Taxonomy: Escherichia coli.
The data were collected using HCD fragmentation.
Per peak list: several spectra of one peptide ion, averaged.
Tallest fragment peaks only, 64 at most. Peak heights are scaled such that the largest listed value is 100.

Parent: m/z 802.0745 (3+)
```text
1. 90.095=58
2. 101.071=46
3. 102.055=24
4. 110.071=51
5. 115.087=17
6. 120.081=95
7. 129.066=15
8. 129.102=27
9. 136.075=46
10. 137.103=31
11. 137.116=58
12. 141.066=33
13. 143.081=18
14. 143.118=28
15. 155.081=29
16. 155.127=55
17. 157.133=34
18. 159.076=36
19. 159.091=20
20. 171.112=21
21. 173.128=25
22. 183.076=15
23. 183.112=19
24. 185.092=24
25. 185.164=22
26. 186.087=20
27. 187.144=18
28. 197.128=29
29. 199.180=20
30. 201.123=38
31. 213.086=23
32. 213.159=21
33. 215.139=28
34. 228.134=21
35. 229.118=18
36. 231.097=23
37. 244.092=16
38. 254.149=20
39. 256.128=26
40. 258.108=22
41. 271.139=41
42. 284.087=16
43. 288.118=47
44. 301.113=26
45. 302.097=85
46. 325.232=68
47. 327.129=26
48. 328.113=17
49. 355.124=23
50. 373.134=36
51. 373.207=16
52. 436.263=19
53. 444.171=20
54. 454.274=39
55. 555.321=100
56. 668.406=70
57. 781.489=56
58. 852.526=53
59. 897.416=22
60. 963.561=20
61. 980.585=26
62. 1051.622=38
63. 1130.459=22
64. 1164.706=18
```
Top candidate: AN(+0.98)DAAGDGTTTATVLAQAIITEGLK(+0.98) (prob. 0.60)
Fragment ions: 302.097 = b3; 101.071 = imm. Q; 159.076 = a2; 373.134 = b4; 102.055 = imm. E; 355.124 = b4-H2O; 1130.459 = b13-H2O; 444.171 = b5; 284.087 = b3-H2O